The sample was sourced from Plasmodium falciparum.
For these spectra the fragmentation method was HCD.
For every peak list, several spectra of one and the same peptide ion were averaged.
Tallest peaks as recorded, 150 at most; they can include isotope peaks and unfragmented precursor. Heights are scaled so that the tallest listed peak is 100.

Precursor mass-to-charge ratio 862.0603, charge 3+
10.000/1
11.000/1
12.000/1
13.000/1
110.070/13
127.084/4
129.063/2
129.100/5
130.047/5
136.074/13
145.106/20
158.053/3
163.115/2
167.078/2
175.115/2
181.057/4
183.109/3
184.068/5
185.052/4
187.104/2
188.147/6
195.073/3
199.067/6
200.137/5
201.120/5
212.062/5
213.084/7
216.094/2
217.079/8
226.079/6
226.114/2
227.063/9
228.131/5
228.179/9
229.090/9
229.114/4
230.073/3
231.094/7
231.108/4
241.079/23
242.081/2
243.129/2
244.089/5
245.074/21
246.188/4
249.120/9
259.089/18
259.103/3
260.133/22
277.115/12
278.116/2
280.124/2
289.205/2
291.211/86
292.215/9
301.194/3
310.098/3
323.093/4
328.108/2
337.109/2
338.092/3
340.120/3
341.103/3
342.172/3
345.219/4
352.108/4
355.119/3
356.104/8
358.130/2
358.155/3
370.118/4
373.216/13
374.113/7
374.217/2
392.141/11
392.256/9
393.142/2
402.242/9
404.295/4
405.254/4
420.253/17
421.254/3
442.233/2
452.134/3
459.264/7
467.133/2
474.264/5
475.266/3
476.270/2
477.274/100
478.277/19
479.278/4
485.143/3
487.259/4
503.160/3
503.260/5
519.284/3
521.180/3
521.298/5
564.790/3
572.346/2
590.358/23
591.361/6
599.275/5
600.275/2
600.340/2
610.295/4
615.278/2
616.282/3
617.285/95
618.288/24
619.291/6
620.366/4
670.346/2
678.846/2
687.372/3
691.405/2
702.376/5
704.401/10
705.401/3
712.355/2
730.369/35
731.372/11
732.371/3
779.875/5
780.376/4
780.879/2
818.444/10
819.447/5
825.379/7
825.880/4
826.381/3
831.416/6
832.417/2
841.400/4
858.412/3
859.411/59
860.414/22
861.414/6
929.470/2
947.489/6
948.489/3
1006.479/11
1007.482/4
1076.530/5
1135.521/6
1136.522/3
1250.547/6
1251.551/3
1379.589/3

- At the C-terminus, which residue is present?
  Lysine, written K.

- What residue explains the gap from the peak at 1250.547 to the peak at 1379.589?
  Difference 129.042, in line with glutamate (E) (residue mass 129.043).

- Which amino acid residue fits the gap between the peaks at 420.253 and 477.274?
  A gap of 57.021 fits glycine (G), residue mass 57.021.

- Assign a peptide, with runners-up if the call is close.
  (+144.10)-DLEDLEFEDEEEENNIGEK(+144.10) (99%)

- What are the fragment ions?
  145.11 = whole tag, 200.14 = NI-28 internal, 201.12 = DL-28 internal, 216.09 = EN-28 internal, 217.08 = ED-28 internal, 226.08 = EN-18 internal, 227.06 = ED-18 internal, 228.13 = NI internal, 229.09 = NN internal, 229.11 = DL internal, 231.09 = EE-28 internal, 241.08 = EE-18 internal, 242.08 = EE-18 internal 13C, 243.13 = LE internal, 244.09 = EN internal, 245.07 = ED internal, 249.12 = EF-28 internal, 259.09 = EE internal, 259.10 = EF-18 internal, 260.13 = b1, 277.12 = EF internal, 278.12 = EF internal 13C, 291.21 = y1, 292.22 = y1 13C, 340.12 = ENN-18 internal, 342.17 = NNI internal, 345.22 = a2, 356.10 = EDE-18 internal, 358.13 = ENN internal, 358.16 = LED internal, 373.22 = b2, 374.11 = EDE internal, 374.22 = b2 13C, 392.14 = FED internal, 393.14 = FED internal 13C, 402.24 = y2-18, 420.25 = y2, 421.25 = y2 13C, 459.26 = y3-18, 477.27 = y3, 478.28 = y3 13C, 479.28 = y3 13C2, 503.16 = EDEE internal, 521.18 = EFED internal, 572.35 = y4-18, 590.36 = y4, 591.36 = y4 13C, 599.28 = b4-18, 600.28 = b4-18 13C, 617.29 = b4, 618.29 = b4 13C, 619.29 = b4 13C2, 687.37 = y5-17, 702.38 = a5, 704.40 = y5, 705.40 = y5 13C, 712.36 = b5-18, 730.37 = b5, 731.37 = b5 13C, 732.37 = b5 13C2, 818.44 = y6, 819.45 = y6 13C, 831.42 = a6, 832.42 = a6 13C, 841.40 = b6-18, 859.41 = b6, 860.41 = b6 13C, 861.41 = b6 13C2, 929.47 = y7-18, 947.49 = y7, 948.49 = y7 13C, 1006.48 = b7, 1007.48 = b7 13C, 1076.53 = y8, 1135.52 = b8, 1136.52 = b8 13C, 1250.55 = b9, 1251.55 = b9 13C, 1379.59 = b10